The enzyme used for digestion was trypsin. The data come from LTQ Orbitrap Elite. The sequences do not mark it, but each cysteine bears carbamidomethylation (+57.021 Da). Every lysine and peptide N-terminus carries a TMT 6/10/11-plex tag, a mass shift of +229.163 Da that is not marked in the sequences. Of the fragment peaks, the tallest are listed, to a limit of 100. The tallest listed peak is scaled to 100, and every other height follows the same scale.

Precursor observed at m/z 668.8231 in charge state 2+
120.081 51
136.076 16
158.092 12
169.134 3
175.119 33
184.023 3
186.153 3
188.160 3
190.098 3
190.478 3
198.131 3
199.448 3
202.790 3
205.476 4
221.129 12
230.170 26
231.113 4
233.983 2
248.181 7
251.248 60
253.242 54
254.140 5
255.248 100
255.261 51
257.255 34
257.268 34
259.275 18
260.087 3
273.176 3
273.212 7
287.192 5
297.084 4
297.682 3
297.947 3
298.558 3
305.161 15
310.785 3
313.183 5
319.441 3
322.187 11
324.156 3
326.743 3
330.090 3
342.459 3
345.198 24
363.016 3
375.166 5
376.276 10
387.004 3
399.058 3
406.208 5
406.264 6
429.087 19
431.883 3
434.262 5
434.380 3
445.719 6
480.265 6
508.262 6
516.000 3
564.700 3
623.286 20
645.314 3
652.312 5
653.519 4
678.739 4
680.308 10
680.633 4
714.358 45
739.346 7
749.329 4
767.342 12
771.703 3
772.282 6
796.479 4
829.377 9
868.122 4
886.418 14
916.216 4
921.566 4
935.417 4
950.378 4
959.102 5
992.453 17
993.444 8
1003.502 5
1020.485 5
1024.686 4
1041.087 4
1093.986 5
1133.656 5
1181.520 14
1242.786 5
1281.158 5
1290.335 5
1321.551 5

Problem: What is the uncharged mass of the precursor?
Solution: Neutral mass: 1335.632 Da; formula: (m/z − 1.00728) × 2.

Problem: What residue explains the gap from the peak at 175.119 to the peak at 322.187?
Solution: For a gap of 147.068, the match is phenylalanine (F), with residue mass 147.068.

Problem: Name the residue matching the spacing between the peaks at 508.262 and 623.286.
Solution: The difference is 115.024, which corresponds to asparagine (N) with deamidation, residue mass 115.027.

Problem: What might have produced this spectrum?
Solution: DYN(+0.98)GSFTFR (prob. 0.99)

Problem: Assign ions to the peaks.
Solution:
immonium F 120.081
y6 714.358
y1 175.119
intact tag 230.170
b1 345.198
b3 623.286
y8 992.453
immonium Y 136.076
y2-NH3 305.161
b5 767.342
y1-NH3 158.092
y2 322.187
b4 680.308
y7 829.377
a5 739.346
a2 480.265
b2 508.262
y3-NH3 406.208
a4 652.312
b5-H2O 749.329
int(N(+0.98)GS) 260.087

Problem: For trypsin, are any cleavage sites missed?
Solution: No missed sites.

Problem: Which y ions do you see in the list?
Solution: y1, y2, y6, y7 and y8.

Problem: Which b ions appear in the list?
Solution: b1, b2, b3, b4 and b5.

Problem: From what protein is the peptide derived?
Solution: Zgc:85932 (A0A3Q2EF94), residues 139 to 147.